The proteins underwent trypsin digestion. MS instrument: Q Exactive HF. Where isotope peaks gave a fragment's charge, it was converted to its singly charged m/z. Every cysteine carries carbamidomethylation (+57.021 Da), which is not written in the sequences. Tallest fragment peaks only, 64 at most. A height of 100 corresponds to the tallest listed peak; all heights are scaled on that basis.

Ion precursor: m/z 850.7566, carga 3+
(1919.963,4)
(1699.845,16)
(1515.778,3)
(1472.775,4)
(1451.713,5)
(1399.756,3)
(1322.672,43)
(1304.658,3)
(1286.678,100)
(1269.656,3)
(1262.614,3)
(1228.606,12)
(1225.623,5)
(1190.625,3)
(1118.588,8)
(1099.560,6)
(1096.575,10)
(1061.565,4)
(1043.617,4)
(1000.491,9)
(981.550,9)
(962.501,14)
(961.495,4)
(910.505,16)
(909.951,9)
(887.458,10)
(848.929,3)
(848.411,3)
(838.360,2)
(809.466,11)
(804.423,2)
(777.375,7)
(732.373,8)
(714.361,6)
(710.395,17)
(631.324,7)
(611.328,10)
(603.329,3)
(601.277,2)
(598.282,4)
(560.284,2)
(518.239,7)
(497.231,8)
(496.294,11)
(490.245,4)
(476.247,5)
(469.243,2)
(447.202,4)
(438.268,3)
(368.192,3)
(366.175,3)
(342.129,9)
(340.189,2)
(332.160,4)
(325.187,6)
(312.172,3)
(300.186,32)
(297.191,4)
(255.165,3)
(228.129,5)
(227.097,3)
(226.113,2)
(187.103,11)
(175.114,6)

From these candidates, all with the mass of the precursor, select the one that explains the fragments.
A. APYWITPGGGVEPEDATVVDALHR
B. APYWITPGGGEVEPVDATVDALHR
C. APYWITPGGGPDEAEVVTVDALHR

APYWITPGGGVEPEDATVVDALHR, listed as A.

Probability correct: 99%
Fragment assignments:
332.160	b3
342.129	internal PED
368.192	internal PGGGV
447.202	internal PYW
490.245	a4
496.294	y4
518.239	b4
560.284	internal PYWI
603.329	a5
611.328	y5
631.324	b5
710.395	y6
714.361	b6-H2O
732.373	b6
809.466	y7
909.951	y18(2+)
910.505	y8
981.550	y9
1000.491	b10
1096.575	y10
1099.560	b11
1225.623	y11
1228.606	b12
1304.658	y12-H2O
1322.672	y12
1451.713	y13
1919.963	y19